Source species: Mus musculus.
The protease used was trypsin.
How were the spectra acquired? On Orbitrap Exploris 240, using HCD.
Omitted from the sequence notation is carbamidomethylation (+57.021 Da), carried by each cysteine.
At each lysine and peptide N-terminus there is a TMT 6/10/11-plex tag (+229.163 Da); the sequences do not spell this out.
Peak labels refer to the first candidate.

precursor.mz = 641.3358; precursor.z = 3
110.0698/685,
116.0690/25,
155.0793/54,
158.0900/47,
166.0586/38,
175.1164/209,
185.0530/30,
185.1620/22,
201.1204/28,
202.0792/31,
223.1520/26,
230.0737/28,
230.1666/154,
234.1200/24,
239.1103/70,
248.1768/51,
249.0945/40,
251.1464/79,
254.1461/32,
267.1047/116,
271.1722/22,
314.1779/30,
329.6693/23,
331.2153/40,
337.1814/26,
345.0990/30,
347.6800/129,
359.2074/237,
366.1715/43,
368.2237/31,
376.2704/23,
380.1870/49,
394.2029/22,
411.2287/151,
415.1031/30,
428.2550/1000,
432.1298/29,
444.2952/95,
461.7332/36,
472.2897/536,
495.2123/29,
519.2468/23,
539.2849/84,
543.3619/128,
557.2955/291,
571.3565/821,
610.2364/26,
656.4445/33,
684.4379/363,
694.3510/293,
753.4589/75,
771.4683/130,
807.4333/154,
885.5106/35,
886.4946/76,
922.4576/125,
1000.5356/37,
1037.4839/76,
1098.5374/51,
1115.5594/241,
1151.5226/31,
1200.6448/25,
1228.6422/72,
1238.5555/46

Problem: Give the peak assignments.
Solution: 110.0698: immonium H | 155.0793: int PG | 158.0900: y1-NH3 | 175.1164: y1 | 201.1204: int LS | 202.0792: int SN | 223.1520: int LH-CO | 230.0737: int NN[+0.9840] | 230.1666: tag ion | 239.1103: int HE-CO | 249.0945: int HE-H2O | 251.1464: int LH | 254.1461: int PGV | 267.1047: int HE | 314.1779: y3-NH3 | 331.2153: a1 | 345.0990: int NN[+0.9840]D | 347.6800: y6^2+ | 359.2074: b1 | 366.1715: int DLH | 380.1870: int LHE | 411.2287: y4-NH3 | 428.2550: y4 | 432.1298: int SNN[+0.9840]D | 444.2952: a2 | 461.7332: y8^2+ | 472.2897: b2 | 495.2123: int DLHE | 519.2468: y9^2+ | 539.2849: y5-H2O | 543.3619: a3 | 557.2955: y5 | 571.3565: b3 | 656.4445: a4 | 684.4379: b4 | 694.3510: y6 | 753.4589: b5-H2O | 771.4683: b5 | 807.4333: y7 | 885.5106: b6 | 922.4576: y8 | 1000.5356: b7 | 1037.4839: y9 | 1098.5374: b8-NH3 | 1115.5594: b8 | 1151.5226: y10 | 1200.6448: a9 | 1228.6422: b9 | 1238.5555: y11

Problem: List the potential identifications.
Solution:
  ELVLSNN[+0.9840]DLHEPGVR: very strong

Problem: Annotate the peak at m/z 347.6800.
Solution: m/z 347.6800 is due to y6^2+, that is, the last 6 residues (HEPGVR), charge 2+.